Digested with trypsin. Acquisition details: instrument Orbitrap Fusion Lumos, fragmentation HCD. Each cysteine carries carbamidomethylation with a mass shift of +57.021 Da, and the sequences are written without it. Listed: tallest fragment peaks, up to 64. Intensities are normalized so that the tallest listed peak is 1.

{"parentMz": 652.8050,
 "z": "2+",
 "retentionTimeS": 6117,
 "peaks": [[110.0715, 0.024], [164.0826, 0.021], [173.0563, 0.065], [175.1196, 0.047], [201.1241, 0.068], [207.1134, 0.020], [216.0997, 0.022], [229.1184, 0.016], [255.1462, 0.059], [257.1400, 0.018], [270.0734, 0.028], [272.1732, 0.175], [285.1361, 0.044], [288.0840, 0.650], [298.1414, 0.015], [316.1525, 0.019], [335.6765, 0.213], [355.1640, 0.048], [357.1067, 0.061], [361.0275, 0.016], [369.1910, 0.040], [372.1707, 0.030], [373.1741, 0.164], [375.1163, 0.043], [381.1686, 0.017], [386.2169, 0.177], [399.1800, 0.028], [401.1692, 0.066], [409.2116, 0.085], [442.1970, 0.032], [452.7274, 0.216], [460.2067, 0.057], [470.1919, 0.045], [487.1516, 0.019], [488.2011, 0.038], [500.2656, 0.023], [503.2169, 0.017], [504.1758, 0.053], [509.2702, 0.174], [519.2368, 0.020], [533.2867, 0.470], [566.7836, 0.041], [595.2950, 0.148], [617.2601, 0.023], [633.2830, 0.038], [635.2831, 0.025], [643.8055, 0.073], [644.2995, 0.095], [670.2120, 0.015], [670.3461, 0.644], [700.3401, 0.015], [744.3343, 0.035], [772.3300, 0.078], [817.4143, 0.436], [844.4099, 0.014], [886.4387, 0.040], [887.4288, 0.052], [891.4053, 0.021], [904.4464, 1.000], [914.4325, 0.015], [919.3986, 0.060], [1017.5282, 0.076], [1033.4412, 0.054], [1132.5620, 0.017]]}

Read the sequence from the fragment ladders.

Since the precursor at m/z 652.8050 has charge 2+, its neutral mass is 1303.595 Da.

The y series is read from the C-terminus and starts from water plus a proton (19.018):
y1 175.1196: +156.1018 = R
y2 272.1732: +97.0536 = P
y3 386.2169: +114.0437 = N
y4 533.2867: +147.0698 = F
y5 670.3461: +137.0594 = H
y6 817.4143: +147.0682 = F
y7 904.4464: +87.0321 = S
y8 1017.5282: +113.0818 = L/I
y9 1132.5620: +115.0338 = D
From: last y ion; to: whole peptide (MH+); difference: 172.04 = maybe D + G; order not shown

b ions, from the N-terminus, starting at a proton (1.007):
b2 173.0563: +172.0490 = maybe D + G; order not shown
b3 288.0840: +115.0277 = D
b4 401.1692: +113.0852 = L/I
b5 488.2011: +87.0319 = S
b7 772.3300: +284.1289 = maybe F + H; order not shown
b8 919.3986: +147.0686 = F
b9 1033.4412: +114.0426 = N
Step from the final b ion to the whole peptide (MH+ - H2O): 253.15 = maybe P + R; order not shown

What the steps support is <gap 172.0490>DLSFHFNPR; they leave the rest open. Each L may be isoleucine.

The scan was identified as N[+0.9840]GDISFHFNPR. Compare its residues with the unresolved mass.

- N[+0.9840]G: calculated 172.048, observed 172.0490
Its calculated mass is 1303.595 Da, and the precursor gives 1303.595.

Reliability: 99%
Peak labels: y1 = 175.1196, y2 = 272.1732, y3 = 386.2169, y4 = 533.2867, y5 = 670.3461, y5(2+) = 335.6765, y6 = 817.4143, y6(2+) = 409.2116, y7 = 904.4464, y7(2+) = 452.7274, y8 = 1017.5282, y8(2+) = 509.2702, y9 = 1132.5620, y9(2+) = 566.7836, y10(2+) = 595.2950, b2 = 173.0563, b3 = 288.0840, b4 = 401.1692, b5 = 488.2011, b7 = 772.3300, b8 = 919.3986, b8(2+) = 460.2067, b9 = 1033.4412, y2-NH3 = 255.1462, y3-NH3 = 369.1910, y7-H2O = 886.4387, y7-NH3 = 887.4288, y8-H2O(2+) = 500.2656, b3-H2O = 270.0734, b5-H2O = 470.1919, b6-H2O = 617.2601, a4 = 373.1741, a7 = 744.3343, a8 = 891.4053, p-H2O(2+) = 643.8055, p-NH3(2+) = 644.2995, internal IS = 201.1241, internal DI = 229.1184, internal FH-CO = 257.1400, internal FH = 285.1361, internal DIS-H2O = 298.1414, internal DIS = 316.1525, internal SFH = 372.1707, internal HFN = 399.1800, internal SFHF = 519.2368, H immonium = 110.0715